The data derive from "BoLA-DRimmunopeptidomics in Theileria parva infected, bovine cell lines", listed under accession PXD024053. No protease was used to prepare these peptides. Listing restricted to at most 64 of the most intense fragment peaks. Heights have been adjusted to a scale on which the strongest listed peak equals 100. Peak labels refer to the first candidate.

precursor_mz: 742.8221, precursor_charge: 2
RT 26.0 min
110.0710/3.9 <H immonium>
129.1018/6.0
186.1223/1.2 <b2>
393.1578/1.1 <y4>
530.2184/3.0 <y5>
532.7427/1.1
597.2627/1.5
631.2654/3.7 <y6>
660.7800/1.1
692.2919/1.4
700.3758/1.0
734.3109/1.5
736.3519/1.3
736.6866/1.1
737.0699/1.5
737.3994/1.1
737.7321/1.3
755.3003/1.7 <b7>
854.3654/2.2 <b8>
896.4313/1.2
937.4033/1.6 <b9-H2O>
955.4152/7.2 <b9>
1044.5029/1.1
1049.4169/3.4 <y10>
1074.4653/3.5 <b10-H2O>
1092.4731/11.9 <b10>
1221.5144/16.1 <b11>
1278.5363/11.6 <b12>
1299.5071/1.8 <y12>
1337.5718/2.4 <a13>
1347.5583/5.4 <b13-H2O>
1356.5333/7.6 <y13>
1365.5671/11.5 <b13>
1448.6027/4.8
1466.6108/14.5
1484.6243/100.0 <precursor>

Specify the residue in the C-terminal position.
The residue is threonine (T).

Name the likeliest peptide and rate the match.
KGSYSCEVTHEGST (99%)

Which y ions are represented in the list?
y4, y5, y6, y10, y12 and y13.